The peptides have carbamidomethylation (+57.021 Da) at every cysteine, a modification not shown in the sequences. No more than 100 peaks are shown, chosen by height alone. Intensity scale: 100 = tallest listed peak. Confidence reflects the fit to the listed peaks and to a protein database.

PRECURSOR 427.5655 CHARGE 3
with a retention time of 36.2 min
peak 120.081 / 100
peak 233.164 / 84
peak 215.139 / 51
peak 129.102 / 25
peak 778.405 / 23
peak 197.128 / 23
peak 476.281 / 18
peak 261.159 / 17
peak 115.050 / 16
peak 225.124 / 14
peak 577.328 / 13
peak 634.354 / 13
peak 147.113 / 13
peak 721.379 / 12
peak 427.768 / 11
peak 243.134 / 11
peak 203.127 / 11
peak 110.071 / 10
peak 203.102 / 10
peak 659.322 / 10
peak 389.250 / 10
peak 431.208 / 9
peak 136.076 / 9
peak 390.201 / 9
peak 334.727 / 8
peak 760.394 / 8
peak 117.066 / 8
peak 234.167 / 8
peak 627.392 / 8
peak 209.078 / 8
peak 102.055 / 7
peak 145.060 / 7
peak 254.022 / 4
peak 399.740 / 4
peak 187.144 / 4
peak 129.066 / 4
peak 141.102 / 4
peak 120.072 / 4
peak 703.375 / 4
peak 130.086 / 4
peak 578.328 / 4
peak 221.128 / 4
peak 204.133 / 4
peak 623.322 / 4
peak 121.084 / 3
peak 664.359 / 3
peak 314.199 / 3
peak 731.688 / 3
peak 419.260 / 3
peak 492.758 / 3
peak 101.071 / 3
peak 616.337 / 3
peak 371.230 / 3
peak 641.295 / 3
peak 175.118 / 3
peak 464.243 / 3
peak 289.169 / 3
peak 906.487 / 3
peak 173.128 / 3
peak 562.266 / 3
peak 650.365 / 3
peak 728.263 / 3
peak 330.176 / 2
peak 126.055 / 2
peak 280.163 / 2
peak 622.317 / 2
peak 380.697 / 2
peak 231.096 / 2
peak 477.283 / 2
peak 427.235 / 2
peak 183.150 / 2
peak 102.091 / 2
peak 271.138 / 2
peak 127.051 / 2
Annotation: 120.08 [imm. F] | 233.16 [a2] | 215.14 [IE-CO internal] | 129.10 [y1-H2O] | 778.41 [y7] | 476.28 [y3] | 261.16 [b2] | 225.12 [IE-H2O internal] | 577.33 [y4] | 634.35 [y5] | 147.11 [y1] | 721.38 [y6] | 243.13 [IE internal] | 389.25 [y2] | 390.20 [b3] | 760.39 [y7-H2O] | 117.07 [GS-CO internal] | 234.17 [a2 isotope] | 102.06 [imm. E] | 145.06 [GS internal] | 703.38 [y6-H2O] | 130.09 [y1-NH3] | 578.33 [y4 isotope] | 121.08 [imm. F isotope] | 616.34 [y5-H2O] | 289.17 [y4++] | 330.18 [SK(gg) internal] | 280.16 [y4-H2O++] | 380.70 [y7-H2O++] | 477.28 [y3 isotope] | 127.05 [GS-H2O internal]
Matches:
  FIEIGSGTSK(gg)K - very strong
Modifications: a diglycine remnant of ubiquitin on K10
Precursor mass error: -2.0 ppm
Bonds covered: 9 of 10
Source protein: RISC-loading complex subunit TARBP2 (Tarbp2, P97473)
Residues: 200-210
Neutral mass: 1279.675 Da

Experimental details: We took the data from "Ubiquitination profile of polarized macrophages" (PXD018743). Biological source: Mus musculus. The protein sample was treated with trypsin for digestion. Precursors were fragmented using HCD; instrument: Q Exactive.